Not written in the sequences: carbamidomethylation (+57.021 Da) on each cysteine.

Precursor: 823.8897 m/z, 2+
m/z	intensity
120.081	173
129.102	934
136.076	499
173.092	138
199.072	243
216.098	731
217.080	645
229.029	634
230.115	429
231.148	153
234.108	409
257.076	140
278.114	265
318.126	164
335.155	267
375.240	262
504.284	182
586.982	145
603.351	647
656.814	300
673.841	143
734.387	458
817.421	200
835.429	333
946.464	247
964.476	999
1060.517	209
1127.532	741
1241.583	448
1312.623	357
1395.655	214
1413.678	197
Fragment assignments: Imm-F at 120.08, Imm-Y at 136.08, AT internal at 173.09, y2-H2O at 216.10, y2-NH3 at 217.08, TQ internal at 230.12, y2 at 234.11, YN internal at 278.11, y3-NH3 at 318.13, y3 at 335.16, b3 at 375.24, b4 at 504.28, b5 at 603.35, b11²⁺ at 656.81, b6 at 734.39, b7-H2O at 817.42, b7 at 835.43, b8-H2O at 946.46, b8 at 964.48, b9 at 1127.53, b10 at 1241.58, b11 at 1312.62, b12-H2O at 1395.66, b12 at 1413.68
What it could be: {"KFVEVMTEYNATQS": 0.99}
Chemical formula: C72H111N17O25S
Calculated mass: 1645.7658 Da
Cleavages seen: 10 of 13
From protein: Syntaxin-1B (STX1B, P61266)
Taxon: Homo sapiens

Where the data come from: The specimen is from Homo sapiens. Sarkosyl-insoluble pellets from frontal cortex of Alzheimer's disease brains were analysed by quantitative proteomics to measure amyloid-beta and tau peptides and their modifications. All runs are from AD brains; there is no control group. Sample details: material: frontal cortex; clinical group: Alzheimer's disease. Digestion of the proteins employed Lys-N. MS instrument: Orbitrap Eclipse | fragmentation: HCD.